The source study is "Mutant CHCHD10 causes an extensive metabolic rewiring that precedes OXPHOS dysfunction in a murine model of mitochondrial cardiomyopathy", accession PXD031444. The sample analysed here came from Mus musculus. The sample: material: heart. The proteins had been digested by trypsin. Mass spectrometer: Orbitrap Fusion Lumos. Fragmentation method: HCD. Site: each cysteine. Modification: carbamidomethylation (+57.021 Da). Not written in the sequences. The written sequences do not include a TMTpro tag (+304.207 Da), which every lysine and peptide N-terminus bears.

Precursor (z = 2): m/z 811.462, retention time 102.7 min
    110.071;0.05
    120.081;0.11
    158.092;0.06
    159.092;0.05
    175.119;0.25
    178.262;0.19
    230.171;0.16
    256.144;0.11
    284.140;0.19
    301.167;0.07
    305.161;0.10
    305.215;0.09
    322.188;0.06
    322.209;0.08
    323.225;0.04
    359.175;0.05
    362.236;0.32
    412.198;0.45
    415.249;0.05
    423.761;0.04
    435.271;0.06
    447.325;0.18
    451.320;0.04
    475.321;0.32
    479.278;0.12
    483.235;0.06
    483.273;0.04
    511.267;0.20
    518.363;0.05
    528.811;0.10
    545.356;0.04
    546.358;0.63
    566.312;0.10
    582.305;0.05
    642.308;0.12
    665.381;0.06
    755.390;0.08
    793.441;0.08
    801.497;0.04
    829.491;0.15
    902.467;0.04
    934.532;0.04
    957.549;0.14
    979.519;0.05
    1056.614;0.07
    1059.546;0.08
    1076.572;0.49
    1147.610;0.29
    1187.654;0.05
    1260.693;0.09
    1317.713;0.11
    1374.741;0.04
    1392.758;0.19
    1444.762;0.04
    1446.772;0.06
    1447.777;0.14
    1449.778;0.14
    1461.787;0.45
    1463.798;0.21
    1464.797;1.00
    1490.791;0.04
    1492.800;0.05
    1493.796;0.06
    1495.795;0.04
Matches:
1) GIAPWQVMLFR (near certain, 99%)
Share of listed intensity explained: 58%
Cleavages seen: 10 of 10
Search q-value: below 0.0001
Source protein: Prothrombin (F2, P19221)
Organism: Mus musculus
Measured neutral mass: 1620.909 Da
Marked peaks: 175.119 y1, 322.188 y2, 435.271 y3, 566.312 y4, 665.381 y5, 793.441 y6, 979.519 y7, 1076.572 y8, 1147.610 y9, 1260.693 y10, 362.236 b1, 475.321 b2, 546.358 b3, 829.491 b5, 957.549 b6, 1056.614 b7, 1187.654 b8, 158.092 y1-17, 305.161 y2-17, 1059.546 y8-17, 447.325 a2, 518.363 a3, 801.497 a5, 256.144 int(PW-28), 284.140 int(PW), 359.175 int(QVM), 412.198 int(PWQ), 483.235 int(APWQ), 511.267 int(PWQV), 642.308 int(PWQVM), 755.390 int(PWQVML), 120.081 imm F, 159.092 imm W, 305.215 intact tag